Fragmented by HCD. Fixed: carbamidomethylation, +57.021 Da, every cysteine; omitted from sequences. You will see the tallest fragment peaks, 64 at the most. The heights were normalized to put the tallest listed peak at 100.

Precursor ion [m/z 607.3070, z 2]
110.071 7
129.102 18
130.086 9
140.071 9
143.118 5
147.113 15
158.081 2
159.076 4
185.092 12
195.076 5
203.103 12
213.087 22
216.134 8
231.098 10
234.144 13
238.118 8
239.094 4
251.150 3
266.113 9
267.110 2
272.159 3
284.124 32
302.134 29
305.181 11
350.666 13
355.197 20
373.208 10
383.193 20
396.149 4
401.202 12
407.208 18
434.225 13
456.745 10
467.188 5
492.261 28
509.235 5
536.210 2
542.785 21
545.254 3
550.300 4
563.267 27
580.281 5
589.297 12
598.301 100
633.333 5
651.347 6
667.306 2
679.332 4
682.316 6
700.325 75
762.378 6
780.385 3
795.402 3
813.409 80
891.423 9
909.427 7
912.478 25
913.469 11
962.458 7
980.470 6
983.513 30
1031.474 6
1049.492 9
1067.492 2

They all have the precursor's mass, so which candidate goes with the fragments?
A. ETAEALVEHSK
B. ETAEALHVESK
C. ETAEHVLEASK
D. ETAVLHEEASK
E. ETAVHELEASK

Which one? D, ETAVLHEEASK.

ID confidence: confident
Labelled peaks: immonium H at 110.071, y1-H2O at 129.102, y1-NH3 at 130.086, y1 at 147.113, internal AS at 159.076, a2 at 203.103, b2-H2O at 213.087, y2-H2O at 216.134, b2 at 231.098, y2 at 234.144, internal LH at 251.150, internal HE at 267.110, internal TAV at 272.159, b3-H2O at 284.124, b3 at 302.134, y3 at 305.181, y6++ at 350.666, a4 at 373.208, b4-H2O at 383.193, internal HEE at 396.149, b4 at 401.202, y7++ at 407.208, y4 at 434.225, y8++ at 456.745, internal HEEA at 467.188, y9++ at 492.261, internal LHEE at 509.235, y10++ at 542.785, y5-H2O at 545.254, y5 at 563.267, parent-H2O++ at 598.301, b6-H2O at 633.333, b6 at 651.347, y6-H2O at 682.316, y6 at 700.325, b7-H2O at 762.378, b7 at 780.385, y7-H2O at 795.402, y7 at 813.409, b8-H2O at 891.423, b8 at 909.427, y8 at 912.478, b9-H2O at 962.458, b9 at 980.470, y9 at 983.513, b10-H2O at 1049.492, b10 at 1067.492